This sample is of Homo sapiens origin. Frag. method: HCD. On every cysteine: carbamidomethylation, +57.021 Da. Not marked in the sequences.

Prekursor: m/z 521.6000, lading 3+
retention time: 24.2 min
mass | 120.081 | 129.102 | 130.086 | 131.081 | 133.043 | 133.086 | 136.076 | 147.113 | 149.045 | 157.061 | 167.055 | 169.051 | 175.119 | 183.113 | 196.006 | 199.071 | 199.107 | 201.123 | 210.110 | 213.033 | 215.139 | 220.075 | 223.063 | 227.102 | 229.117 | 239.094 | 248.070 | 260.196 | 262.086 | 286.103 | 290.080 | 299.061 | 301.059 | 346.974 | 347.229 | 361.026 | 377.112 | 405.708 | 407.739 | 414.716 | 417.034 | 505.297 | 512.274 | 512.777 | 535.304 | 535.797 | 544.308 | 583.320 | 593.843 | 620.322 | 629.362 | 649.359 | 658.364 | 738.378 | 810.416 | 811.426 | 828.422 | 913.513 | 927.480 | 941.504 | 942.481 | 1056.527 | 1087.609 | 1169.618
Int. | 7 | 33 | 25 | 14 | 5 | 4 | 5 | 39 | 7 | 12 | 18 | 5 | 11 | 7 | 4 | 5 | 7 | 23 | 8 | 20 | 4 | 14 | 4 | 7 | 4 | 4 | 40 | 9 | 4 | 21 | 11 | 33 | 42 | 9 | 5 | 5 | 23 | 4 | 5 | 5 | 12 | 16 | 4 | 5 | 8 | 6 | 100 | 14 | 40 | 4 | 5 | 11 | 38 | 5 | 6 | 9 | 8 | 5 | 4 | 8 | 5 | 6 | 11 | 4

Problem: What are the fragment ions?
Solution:
y1-H2O 129.102
y1-NH3 130.086
C(cam) immonium 133.043
y1 147.113
internal PT 199.107
y4-NH3++ 201.123
a2 220.075
internal EV 229.117
b2 248.070
y2 260.196
internal CE-CO 262.086
internal CE 290.080
y3 347.229
b3 377.112
y5 505.297
y10-H2O++ 535.304
y10-NH3++ 535.797
y10++ 544.308
internal PTRLN(deam) 583.320
y11++ 593.843
y6 620.322
y12-H2O++ 649.359
y12++ 658.364
y13++ 738.378
y10 1087.609

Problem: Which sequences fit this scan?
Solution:
1. SCEVPTRLN(deam)SASLK | 99%